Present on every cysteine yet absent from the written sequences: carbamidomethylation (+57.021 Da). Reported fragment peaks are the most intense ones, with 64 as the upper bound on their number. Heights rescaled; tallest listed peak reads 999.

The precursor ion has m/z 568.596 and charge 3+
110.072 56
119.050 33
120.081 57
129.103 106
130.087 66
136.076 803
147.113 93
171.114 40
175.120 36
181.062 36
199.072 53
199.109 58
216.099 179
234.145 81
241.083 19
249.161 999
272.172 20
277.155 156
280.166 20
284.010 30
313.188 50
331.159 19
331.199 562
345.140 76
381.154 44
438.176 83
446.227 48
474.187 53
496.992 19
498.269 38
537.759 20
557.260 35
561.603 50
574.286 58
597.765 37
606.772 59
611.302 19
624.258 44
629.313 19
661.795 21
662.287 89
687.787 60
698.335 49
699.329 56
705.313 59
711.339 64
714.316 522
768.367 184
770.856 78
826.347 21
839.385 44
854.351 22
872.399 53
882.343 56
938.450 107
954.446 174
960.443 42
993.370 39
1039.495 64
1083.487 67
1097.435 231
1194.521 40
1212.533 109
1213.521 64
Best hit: YISQEEWGHQDPSK (99%)
Mods: none | Chemical formula: C75H106N20O26 | Protein: Zinc finger protein 263 (ZNF263, O14978) | Residues: 225-238 | Species: Homo sapiens | Order not fixed by the main ion series: S3-Q4
Peak annotations: 249.161 [a2]; 136.076 [Y immonium]; 331.199 [y3]; 714.316 [y12^2]; 768.367 [y7]; 216.099 [int SQ]; 954.446 [y8]; 277.155 [b2]; 1212.533 [y10]; 129.103 [y1-H2O]; 147.113 [y1]; 662.287 [y11-NH3^2]; 438.176 [int GHQD]; 234.145 [y2]; 770.856 [y13^2]; 345.140 [int SQE]; 1083.487 [y9]; 130.087 [y1-NH3]; 711.339 [y6]; 606.772 [y10^2]; 705.313 [y12-H2O^2]; 574.286 [y5]; 110.072 [H immonium]; 474.187 [int SQEE]; 313.188 [y3-H2O]; 446.227 [y4]; 381.154 [int HQD]; 1194.521 [y10-H2O]; 597.765 [y10-H2O^2]; 557.260 [y5-NH3]; 661.795 [y11-H2O^2]

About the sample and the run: Sample from Homo sapiens. Fragmentation mode: HCD.